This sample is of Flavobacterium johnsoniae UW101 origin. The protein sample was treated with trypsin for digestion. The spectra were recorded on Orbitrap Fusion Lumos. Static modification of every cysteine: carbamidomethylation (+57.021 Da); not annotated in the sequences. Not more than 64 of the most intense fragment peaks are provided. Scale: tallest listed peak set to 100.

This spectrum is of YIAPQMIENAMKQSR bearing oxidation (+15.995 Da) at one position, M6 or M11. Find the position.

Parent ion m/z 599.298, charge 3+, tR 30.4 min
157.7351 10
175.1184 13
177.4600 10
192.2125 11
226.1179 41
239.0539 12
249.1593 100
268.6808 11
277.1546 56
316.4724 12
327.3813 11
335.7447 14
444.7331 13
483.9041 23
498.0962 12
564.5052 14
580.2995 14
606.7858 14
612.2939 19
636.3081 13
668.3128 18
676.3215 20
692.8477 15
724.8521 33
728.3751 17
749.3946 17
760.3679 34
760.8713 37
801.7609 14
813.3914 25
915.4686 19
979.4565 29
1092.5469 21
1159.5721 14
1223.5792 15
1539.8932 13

When tested against y8 at 979.4565 and y9 at 1092.5469, the placement at M11 holds and the placement at M6 does not. Site: M11. Peptide: YIAPQMIENAM(ox)KQSR.

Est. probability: 0.99
Matched peaks:
| m/z | ion |
|---|---|
| 175.1184 | y1 |
| 226.1179 | internal-PQ |
| 249.1593 | a2 |
| 277.1546 | b2 |
| 580.2995 | y10-CH4SO++ |
| 612.2939 | y10++ |
| 676.3215 | y11++ |
| 692.8477 | y12-CH4SO++ |
| 724.8521 | y12++ |
| 760.3679 | y13++ |
| 760.8713 | y13++ iso1 |
| 979.4565 | y8 |
| 1092.5469 | y9 |
| 1223.5792 | y10 |